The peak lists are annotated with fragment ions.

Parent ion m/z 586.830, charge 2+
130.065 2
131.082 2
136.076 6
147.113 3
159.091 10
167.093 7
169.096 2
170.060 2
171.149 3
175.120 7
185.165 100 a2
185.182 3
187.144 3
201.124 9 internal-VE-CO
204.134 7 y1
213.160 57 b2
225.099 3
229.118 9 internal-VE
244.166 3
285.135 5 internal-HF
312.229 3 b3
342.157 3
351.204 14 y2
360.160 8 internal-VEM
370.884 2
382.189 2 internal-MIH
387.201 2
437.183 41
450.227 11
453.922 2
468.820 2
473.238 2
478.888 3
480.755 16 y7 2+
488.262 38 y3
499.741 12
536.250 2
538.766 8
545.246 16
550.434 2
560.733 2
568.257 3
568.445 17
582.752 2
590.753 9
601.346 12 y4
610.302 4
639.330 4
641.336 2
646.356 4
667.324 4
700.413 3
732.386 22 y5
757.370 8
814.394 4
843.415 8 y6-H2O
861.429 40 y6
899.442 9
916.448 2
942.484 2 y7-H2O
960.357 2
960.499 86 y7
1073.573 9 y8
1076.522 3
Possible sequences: {"VIVEMIHFK[+57.0215]": "likely"}
Observed mass: 1171.645 Da

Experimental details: Sample species: Homo sapiens. Conditions of this sample: strain: HEK293T; material: recombinant protein purified from conditioned medium; genotype: wild type; protein: FBN1 N-terminal fragment. The peptides come from proteins digested with trypsin. Measured on Q Exactive (HCD).